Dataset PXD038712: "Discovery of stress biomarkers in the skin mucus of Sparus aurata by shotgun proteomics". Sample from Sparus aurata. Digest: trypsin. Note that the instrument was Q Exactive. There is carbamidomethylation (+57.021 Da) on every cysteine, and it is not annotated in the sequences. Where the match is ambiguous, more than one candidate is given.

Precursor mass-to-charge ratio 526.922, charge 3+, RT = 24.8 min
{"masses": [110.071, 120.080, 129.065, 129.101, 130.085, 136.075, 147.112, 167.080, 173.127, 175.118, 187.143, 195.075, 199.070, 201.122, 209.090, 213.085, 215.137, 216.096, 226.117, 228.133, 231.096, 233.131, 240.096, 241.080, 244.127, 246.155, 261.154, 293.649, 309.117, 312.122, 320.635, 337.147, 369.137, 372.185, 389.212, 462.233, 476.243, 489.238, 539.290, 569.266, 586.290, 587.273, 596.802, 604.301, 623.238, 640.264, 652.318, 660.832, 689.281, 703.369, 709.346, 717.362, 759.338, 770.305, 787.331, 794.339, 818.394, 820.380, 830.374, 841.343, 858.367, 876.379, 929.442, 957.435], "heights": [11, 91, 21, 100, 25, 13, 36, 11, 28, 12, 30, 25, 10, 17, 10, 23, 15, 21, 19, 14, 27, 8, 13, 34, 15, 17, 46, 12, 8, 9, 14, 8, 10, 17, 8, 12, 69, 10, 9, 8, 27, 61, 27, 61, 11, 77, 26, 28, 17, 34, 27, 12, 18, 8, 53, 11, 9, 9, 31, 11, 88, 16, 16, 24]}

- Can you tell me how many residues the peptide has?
  Peptide length = 13 residues.

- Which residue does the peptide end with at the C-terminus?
  The residue is lysine (K).

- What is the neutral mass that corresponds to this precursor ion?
  Using (m/z − 1.00728) × 3, the mass is 1577.744 Da.

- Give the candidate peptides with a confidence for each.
  - EEQDRFAVQSQNK	99%

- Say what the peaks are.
  y1 = 147.112 | y2 = 261.154 | y3 = 389.212 | y4 = 476.243 | y5 = 604.301 | y6 = 703.369 | y9++ = 539.290 | y10++ = 596.802 | y11++ = 660.832 | b7 = 876.379 | y1-H2O = 129.101 | y1-NH3 = 130.085 | y2-NH3 = 244.127 | y3-NH3 = 372.185 | y5-H2O = 586.290 | y5-NH3 = 587.273 | y5-H2O++ = 293.649 | y11-NH3++ = 652.318 | b2-H2O = 241.080 | b3-H2O = 369.137 | b5-H2O = 640.264 | b5-H2O++ = 320.635 | b6-H2O = 787.331 | b7-H2O = 858.367 | b8-H2O = 957.435 | a2 = 231.096 | internal QS = 216.096 | internal VQ = 228.133 | immonium F = 120.080